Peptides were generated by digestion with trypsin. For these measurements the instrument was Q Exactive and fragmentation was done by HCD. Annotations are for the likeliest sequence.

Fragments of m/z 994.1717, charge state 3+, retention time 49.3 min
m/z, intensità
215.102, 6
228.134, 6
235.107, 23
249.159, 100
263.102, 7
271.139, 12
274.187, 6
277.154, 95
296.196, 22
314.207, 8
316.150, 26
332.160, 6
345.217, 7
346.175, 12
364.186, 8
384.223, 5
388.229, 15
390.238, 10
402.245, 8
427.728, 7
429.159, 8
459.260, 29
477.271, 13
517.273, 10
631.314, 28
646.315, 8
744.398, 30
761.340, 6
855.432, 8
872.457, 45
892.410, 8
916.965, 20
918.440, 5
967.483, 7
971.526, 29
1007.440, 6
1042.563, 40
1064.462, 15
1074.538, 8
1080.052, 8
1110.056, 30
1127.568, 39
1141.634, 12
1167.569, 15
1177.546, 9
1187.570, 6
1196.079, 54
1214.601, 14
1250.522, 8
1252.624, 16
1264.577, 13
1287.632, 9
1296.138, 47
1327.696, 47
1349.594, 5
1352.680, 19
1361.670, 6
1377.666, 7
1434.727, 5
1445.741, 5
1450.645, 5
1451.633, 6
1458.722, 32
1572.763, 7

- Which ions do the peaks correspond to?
  215.102 = internal VD, 228.134 = internal VQ, 235.107 = internal FS, 249.159 = a2, 274.187 = y2, 277.154 = b2, 296.196 = internal ISL-H2O, 314.207 = internal ISL, 364.186 = y6-NH3²⁺, 388.229 = y3, 390.238 = b3, 427.728 = y7-H2O²⁺, 459.260 = b4-H2O, 477.271 = b4, 517.273 = y4, 631.314 = y5, 744.398 = y6, 855.432 = y7-NH3, 872.457 = y7, 916.965 = y16²⁺, 971.526 = y8, 1042.563 = y9, 1074.538 = y19²⁺, 1110.056 = y20²⁺, 1141.634 = y10, 1167.569 = y21²⁺, 1187.570 = y22-NH3²⁺, 1196.079 = y22²⁺, 1252.624 = y23²⁺, 1287.632 = y24-NH3²⁺, 1296.138 = y24²⁺, 1327.696 = y12, 1352.680 = y25²⁺, 1434.727 = b13-NH3

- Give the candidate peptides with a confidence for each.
  1. LYISLGDATVDRFSDGEVAVQINENVR - 0.99
Another precursor seems to contribute: SLDVNPFSPIGVDEDQVR (2+), giving 316.150 = b3, 402.245 = y3, 646.315 = y5, 761.340 = y6, 1127.568 = b11, 1214.601 = y11, 1361.670 = y12, 1458.722 = y13, 1572.763 = y14